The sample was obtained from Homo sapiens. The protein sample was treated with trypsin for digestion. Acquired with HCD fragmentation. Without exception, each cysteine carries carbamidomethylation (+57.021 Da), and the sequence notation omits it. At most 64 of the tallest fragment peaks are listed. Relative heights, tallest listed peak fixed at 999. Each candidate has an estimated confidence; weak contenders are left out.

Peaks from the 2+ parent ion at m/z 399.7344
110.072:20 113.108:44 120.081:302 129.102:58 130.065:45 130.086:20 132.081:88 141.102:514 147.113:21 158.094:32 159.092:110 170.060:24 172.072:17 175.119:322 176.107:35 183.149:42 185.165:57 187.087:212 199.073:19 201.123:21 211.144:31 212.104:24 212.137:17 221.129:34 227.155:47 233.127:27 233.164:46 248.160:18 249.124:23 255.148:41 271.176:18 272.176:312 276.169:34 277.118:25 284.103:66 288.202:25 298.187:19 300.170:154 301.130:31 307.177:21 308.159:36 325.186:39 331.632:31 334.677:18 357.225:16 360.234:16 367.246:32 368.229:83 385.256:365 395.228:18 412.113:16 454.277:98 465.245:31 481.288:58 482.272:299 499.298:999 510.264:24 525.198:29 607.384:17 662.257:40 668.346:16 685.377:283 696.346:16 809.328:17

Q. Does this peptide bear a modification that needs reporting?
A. No, nothing to report.

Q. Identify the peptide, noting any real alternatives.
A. LWNPLR
Probability: 99%

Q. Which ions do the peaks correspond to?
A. 499.298: y_4+, 385.256: y_3+, 175.119: y_1+, 272.176: a_2+, 482.272: y_4-NH3+, 685.377: y_5+, 300.170: b_2+, 159.092: Imm-W, 368.229: y_3-NH3+, 481.288: y_4-H2O+, 183.149: int PL-CO, 325.186: int NPL, 158.094: y_1-NH3+, 367.246: y_3-H2O+, 211.144: int PL, 301.130: int WN, 288.202: y_2+, 212.104: int NP, 334.677: y_5-NH3++, 271.176: y_2-NH3+, 668.346: y_5-NH3+

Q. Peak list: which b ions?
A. b2.

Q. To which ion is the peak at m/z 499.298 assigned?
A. Ion: y_4+. m/z: 499.298. Corresponds to the last 4 residues (NPLR), charge 1+.

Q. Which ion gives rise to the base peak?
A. The identity of the m/z 499.298 peak is y_4+: the last 4 residues (NPLR), charge 1+.

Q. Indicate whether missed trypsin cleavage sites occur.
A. None.